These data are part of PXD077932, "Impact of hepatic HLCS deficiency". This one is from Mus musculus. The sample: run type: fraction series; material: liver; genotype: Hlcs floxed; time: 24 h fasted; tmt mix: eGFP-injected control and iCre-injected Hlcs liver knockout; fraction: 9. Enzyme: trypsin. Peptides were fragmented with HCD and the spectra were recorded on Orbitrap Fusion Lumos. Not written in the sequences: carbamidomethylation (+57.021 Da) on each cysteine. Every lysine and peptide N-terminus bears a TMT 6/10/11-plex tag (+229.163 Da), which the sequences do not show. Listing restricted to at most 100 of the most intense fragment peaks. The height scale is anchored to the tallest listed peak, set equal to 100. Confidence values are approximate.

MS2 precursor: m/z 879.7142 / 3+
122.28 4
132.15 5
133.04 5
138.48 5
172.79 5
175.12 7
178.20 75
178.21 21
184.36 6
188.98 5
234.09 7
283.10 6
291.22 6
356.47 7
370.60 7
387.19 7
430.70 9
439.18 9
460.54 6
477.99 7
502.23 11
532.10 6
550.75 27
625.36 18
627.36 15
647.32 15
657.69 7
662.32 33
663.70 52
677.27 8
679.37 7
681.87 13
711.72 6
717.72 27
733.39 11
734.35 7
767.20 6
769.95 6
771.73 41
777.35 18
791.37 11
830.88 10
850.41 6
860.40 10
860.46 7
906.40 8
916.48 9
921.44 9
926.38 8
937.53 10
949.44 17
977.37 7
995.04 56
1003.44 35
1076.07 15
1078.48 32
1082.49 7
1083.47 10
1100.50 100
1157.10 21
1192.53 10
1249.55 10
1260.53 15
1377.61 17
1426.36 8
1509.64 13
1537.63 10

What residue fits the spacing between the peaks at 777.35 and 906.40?
The spacing of 129.05 matches glutamate (E), whose residue mass is 129.04.

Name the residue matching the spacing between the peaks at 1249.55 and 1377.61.
Taking the difference yields 128.06, in agreement with glutamine (Q), residue mass 128.06.

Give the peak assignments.
y1 +R	175.12
y7	662.32
y8 +D	777.35
y9 +E	906.40
y10 +P	1003.44
y10 2+	502.23
y11 +P	1100.50
y11 2+	550.75
y12 +C	1260.53
b4	647.32
b5 +S	734.35
b6 +G	791.37
b8 +SA	949.44
b9 +E	1078.48
b10 +N	1192.53
b11 +G	1249.55
b12 +Q	1377.61
b13 +C	1537.63
y11-H2O	1082.49
y11-NH3	1083.47
b7-H2O	860.40
a8	921.44
a13	1509.64
int PPED	439.18
immonium C(cam)	133.04

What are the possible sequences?
QSSDSGSAENGQCPPEDSSAGANR 0.99